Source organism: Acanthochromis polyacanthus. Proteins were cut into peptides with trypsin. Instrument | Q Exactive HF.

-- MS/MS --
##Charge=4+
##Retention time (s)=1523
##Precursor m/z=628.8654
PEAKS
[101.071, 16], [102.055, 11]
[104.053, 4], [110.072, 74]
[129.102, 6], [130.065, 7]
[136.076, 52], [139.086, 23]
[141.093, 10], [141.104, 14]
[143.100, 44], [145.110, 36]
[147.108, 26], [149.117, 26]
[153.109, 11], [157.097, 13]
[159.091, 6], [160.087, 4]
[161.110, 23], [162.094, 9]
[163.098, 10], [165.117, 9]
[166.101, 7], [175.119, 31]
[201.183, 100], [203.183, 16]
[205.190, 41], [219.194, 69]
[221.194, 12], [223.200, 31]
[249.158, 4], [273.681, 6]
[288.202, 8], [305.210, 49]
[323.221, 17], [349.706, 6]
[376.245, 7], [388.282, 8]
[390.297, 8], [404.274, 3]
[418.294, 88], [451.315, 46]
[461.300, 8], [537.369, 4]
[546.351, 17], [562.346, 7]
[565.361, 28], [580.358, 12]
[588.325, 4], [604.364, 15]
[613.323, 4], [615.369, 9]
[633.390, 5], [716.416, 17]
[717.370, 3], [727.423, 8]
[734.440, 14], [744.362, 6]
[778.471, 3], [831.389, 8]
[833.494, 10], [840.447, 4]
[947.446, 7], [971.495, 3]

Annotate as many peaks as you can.
* 451.315 = y1
* 580.358 = y2
* 727.423 = y3
* 971.495 = y5
* 418.294 = b1
* 546.351 = b2
* 633.390 = b3
* 734.440 = b4
* 833.494 = b5
* 562.346 = y2-H2O
* 615.369 = b3-H2O
* 716.416 = b4-H2O
* 390.297 = a1
* 101.071 = Q immonium
* 102.055 = E immonium
* 136.076 = Y immonium
* 305.210 = whole tag

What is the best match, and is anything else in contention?
[+304.2054]-IQSTVLYK[+304.2054]EDFEK[+304.2054] - 99%

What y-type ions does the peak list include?
y1, y2, y3 and y5.